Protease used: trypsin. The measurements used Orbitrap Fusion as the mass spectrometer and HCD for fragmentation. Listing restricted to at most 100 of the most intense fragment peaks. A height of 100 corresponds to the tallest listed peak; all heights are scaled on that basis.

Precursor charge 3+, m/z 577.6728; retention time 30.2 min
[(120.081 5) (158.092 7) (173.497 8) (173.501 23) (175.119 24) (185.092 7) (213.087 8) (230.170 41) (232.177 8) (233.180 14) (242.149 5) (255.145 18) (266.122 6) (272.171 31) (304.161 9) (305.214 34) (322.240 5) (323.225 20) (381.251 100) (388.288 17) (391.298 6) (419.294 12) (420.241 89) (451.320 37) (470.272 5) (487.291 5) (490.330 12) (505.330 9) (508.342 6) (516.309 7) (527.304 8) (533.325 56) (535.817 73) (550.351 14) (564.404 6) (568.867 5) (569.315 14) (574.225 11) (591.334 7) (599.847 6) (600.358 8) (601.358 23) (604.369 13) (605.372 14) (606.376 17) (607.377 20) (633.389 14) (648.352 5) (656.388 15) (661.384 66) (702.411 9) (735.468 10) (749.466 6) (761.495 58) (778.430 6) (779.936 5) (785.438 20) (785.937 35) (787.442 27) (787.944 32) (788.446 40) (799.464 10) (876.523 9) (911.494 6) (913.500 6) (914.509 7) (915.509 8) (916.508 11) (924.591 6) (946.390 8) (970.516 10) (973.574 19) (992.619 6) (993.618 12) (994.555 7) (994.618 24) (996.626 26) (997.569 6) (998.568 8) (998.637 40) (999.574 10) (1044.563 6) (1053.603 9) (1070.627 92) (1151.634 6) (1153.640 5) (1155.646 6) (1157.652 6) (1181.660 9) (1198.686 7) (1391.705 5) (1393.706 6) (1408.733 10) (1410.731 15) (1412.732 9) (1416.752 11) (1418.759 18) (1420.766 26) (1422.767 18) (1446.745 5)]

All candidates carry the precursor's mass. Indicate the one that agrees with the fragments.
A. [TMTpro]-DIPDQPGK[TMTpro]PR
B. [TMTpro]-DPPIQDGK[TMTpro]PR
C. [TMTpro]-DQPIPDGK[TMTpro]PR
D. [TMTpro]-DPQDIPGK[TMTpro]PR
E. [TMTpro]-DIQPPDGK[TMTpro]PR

Selected: E, [TMTpro]-DIQPPDGK[TMTpro]PR.

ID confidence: almost certain, 99%
Identified fragments: y1-NH3 (158.09); y1 (175.12); internal PD-CO (185.09); internal PD (213.09); internal IQ (242.15); y2-NH3 (255.15); y2 (272.17); intact tag (305.21); y4²⁺ (381.25); b1 (420.24); y6²⁺ (487.29); internal GK[TMTpro] (490.33); a2 (505.33); y7-NH3²⁺ (527.30); b2 (533.33); y7²⁺ (535.82); y8-NH3²⁺ (591.33); y8²⁺ (599.85); a3 (633.39); y9²⁺ (656.39); b3 (661.38); internal PDGK[TMTpro] (702.41); y4 (761.50); internal PPDGK[TMTpro] (799.46); y5 (876.52); b6 (970.52); y6 (973.57); y7-NH3 (1053.60); y7 (1070.63); y8-NH3 (1181.66); y8 (1198.69)